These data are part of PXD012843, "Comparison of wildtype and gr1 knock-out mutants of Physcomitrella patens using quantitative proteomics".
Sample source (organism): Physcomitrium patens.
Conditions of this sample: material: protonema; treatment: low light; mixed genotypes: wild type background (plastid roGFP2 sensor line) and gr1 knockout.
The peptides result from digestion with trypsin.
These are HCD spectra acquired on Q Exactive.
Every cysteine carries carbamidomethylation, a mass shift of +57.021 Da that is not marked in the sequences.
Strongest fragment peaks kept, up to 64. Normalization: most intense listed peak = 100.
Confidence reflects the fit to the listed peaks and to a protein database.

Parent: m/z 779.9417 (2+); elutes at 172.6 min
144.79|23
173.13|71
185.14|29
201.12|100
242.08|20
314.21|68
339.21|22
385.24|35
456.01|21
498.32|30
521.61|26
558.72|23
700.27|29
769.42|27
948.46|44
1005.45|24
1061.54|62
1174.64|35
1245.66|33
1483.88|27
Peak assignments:
948.46 y(9)
1061.54 y(10) +L
1174.64 y(11) +L
1245.66 y(12) +A
201.12 b(2) +SL
314.21 b(3) +L
385.24 b(4) +A
498.32 b(5) +L
173.13 a(2)
ID: SLLALLDENIATASK
ID confidence: 90%
Alternative assignments: n/a
Monoisotopic mass: 1557.8614 Da
Precursor mass error: +4.8 ppm
Intensity explained: 64%
Cleavages seen: 5 of 14
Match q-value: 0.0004
Source protein: Uncharacterized protein (LOC112287411, A0A2K1JYP4)
Protein positions: 230-244
Taxon: Physcomitrium patens
Neutral mass: 1557.869 Da